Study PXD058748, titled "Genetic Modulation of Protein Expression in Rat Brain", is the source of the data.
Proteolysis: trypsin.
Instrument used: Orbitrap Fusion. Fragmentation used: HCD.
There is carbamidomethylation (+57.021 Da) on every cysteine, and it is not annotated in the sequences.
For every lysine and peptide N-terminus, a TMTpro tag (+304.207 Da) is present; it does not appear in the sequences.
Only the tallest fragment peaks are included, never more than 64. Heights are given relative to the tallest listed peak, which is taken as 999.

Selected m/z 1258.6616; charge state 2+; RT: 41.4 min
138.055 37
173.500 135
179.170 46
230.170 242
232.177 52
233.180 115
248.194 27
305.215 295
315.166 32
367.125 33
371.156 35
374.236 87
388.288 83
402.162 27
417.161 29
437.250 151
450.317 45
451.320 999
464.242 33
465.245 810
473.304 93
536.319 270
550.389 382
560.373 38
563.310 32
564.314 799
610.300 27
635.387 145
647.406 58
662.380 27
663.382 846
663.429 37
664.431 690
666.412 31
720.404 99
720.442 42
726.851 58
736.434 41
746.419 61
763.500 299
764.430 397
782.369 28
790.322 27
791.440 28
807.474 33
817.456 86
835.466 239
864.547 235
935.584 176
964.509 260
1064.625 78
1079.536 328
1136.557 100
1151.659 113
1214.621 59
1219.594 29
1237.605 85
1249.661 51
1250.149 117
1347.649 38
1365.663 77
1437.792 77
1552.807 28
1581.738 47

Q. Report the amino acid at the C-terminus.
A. K = lysine.

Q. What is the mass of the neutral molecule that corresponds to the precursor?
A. 2515.309 Da. Working: subtract the proton mass 1.00728 from the m/z, then multiply by 2.

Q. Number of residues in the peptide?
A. 18 amino acid residues.

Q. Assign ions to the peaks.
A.
- intact tag, 305.215
- TVN internal, 315.166
- DGTQ internal, 402.162
- TAED internal, 417.161
- a1, 437.250
- y1, 451.320
- b1, 465.245
- a2, 536.319
- y2, 550.389
- b2, 564.314
- a3, 635.387
- y3-NH3, 647.406
- b3, 663.382
- y3, 664.431
- a4, 736.434
- b4-H2O, 746.419
- y4, 763.500
- b4, 764.430
- a5, 807.474
- b5-H2O, 817.456
- b5, 835.466
- y5, 864.547
- y6, 935.584
- b6, 964.509
- y7, 1064.625
- b7, 1079.536
- b8, 1136.557
- y8, 1151.659
- b9-H2O, 1219.594
- b9, 1237.605
- parent-H2O^2, 1249.661
- parent-NH3^2, 1250.149
- b10-H2O, 1347.649
- b10, 1365.663
- y11, 1437.792
- y12, 1552.807
- b12, 1581.738

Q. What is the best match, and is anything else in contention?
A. CVVTAEDGTQSEATVNVK, 99%

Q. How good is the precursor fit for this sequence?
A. The m/z should be 1258.6615 in theory, so the error is +0.1 ppm.

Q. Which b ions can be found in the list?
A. b1, b2, b3, b4, b5, b6, b7, b8, b9, b10 and b12.

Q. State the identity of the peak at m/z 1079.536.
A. That peak, m/z 1079.536, is b7: the first 7 residues (CVVTAED), charge 1+.